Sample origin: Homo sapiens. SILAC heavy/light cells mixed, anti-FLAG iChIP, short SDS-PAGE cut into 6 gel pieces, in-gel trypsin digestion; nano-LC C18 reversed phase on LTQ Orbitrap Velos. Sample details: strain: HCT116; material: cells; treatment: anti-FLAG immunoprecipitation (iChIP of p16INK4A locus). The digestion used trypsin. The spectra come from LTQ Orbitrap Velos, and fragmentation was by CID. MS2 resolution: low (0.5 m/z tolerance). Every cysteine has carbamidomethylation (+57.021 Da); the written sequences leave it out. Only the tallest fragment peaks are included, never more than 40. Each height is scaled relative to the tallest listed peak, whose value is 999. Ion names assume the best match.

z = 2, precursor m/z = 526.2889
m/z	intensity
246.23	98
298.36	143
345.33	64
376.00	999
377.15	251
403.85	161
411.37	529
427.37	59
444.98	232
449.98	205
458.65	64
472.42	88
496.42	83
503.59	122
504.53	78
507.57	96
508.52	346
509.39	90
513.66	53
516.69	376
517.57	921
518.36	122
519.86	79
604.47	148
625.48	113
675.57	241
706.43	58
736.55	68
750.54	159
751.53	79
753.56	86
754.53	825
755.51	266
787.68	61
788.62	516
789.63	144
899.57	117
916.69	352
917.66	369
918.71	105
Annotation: 298.36 is b2; 427.37 is b3; 444.98 is y7++; 496.42 is y4; 517.57 is p-H2O++; 625.48 is y5; 736.55 is y6-H2O; 753.56 is b6-NH3; 754.53 is y6; 755.51 is y6 M+1; 899.57 is b7
ID: YK(+6)EETIEK(+6)
Confidence: confident
Also possible: n/a
Modified residues: a heavy SILAC label on K2 and a heavy SILAC label on K8
Precursor mass error: -0.3 ppm
Share of listed intensity explained: 32%
Cleavages seen: 5 of 7
From protein: Large ribosomal subunit protein uL24 (RPL26, P61254)
Protein positions: 135-142